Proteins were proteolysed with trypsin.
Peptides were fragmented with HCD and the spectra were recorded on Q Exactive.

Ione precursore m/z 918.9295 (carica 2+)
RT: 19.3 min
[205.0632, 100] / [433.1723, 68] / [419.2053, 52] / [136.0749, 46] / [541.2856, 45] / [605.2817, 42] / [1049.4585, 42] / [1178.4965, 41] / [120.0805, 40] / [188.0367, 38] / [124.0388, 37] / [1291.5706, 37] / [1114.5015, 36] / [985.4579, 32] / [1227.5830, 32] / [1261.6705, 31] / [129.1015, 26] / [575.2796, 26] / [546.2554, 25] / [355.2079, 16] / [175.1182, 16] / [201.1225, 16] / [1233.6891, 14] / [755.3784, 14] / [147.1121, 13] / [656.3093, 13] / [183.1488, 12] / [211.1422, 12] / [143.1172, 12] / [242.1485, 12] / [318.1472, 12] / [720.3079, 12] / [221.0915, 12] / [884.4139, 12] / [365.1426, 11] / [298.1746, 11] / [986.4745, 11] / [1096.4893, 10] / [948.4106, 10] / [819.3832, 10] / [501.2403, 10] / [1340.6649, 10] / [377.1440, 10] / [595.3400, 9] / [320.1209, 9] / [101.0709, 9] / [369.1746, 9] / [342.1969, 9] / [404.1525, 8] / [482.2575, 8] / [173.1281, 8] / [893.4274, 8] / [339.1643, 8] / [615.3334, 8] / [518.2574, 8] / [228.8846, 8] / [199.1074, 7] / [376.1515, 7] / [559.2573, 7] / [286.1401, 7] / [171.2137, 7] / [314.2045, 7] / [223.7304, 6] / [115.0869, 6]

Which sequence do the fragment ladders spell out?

Given a precursor m/z of 918.9295 and a charge of 2+, the neutral mass equals 1835.844 Da.

y ions in order from the C-terminus, measured from water plus a proton (19.018):
y1 175.1182: +156.1004 = R
y3 419.2053: +244.0871 = possibly D + E, or M(+15.99) + P (order not shown)
y4 605.2817: +186.0764 = W
y5 720.3079: +115.0262 = D
y6 819.3832: +99.0753 = V
y7 948.4106: +129.0274 = E
y8 1049.4585: +101.0479 = T
y9 1178.4965: +129.0380 = E
y10 1291.5706: +113.0741 = L/I
End of the y ladder to MH+: 545.28 = a gap, not read here

b ladder, read from the N-terminal end, beginning with a proton (1.007):
b2 205.0632: +204.0559 = possibly G + M(+15.99) (order not shown)
b3 318.1472: +113.0840 = L/I
b4 433.1723: +115.0251 = D
b5 546.2554: +113.0831 = L/I

From these steps alone: <204.0559>LDLLETEVDW<244.0871>R. Read L as L or I.

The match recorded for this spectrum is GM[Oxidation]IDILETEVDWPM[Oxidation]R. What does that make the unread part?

- GM[Oxidation]: calculated 204.057, observed 204.0559
- PM[Oxidation]: calculated 244.088, observed 244.0871
Total: 1835.843 Da calculated, 1835.844 Da from the precursor.

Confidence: firm, 99%
Marked peaks: 175.1182: y1, 419.2053: y3, 605.2817: y4, 720.3079: y5, 819.3832: y6, 948.4106: y7, 1049.4585: y8, 1178.4965: y9, 1291.5706: y10, 205.0632: b2, 318.1472: b3, 433.1723: b4, 546.2554: b5, 355.2079: y3-CH4SO, 541.2856: y4-CH4SO, 656.3093: y5-CH4SO, 755.3784: y6-CH4SO, 884.4139: y7-CH4SO, 1114.5015: y9-CH4SO, 369.1746: b4-CH4SO, 482.2575: b5-CH4SO, 595.3400: b6-CH4SO, 518.2574: a5, 376.1515: int M[Oxidation]ID